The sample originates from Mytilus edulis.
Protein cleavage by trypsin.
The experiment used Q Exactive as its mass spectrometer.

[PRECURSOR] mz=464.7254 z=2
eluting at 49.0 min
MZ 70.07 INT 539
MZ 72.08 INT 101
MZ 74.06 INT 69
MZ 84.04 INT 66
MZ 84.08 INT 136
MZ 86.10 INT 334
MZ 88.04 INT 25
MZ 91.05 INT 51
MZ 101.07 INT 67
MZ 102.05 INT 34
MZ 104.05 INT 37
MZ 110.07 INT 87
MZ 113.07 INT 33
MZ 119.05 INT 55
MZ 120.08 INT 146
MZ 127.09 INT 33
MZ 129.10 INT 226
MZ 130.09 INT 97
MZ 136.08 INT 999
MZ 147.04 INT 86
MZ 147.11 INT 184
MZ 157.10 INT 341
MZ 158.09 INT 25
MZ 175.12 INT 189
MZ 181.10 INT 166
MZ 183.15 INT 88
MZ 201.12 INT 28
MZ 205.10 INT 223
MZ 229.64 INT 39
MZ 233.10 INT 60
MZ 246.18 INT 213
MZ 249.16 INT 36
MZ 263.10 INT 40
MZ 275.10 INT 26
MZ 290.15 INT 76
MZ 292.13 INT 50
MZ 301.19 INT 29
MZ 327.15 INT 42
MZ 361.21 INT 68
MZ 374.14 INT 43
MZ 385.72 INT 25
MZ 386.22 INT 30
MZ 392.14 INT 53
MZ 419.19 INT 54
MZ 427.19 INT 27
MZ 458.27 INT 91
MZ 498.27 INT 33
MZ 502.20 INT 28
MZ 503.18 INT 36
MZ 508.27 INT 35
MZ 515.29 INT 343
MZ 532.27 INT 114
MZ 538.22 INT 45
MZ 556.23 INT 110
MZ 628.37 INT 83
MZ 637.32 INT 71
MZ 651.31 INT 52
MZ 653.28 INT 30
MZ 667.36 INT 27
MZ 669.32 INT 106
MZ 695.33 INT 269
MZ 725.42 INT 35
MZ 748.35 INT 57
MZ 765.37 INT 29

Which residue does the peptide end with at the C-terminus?
Lysine [K].

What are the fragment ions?
147.11 = y1+ +K, 246.18 = y2+ +V, 508.27 = y4+ +FD, 637.32 = y5+ +E, 765.37 = y6+ +Q, 292.13 = b2+ +YQ, 129.10 = y1-H2O+, 130.09 = y1-NH3+, 748.35 = y6-NH3+, 275.10 = b2-NH3+, 374.14 = internal EFD-H2O, 392.14 = internal EFD, 72.08 = immonium V, 84.04 = immonium E-H2O, 84.08 = immonium K-NH3, 88.04 = immonium D, 101.07 = immonium Q, 102.05 = immonium E, 120.08 = immonium F, 136.08 = immonium Y

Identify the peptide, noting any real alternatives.
  YQEFDVK [firm, 99%]

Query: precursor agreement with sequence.
m/z calculated: 464.7242. Resulting error: +2.6 ppm.

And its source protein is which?
PON (MEDL_25812, A0A8S3RQI6), residues 211 to 217; the same sequence is also encoded elsewhere (other genes: 1).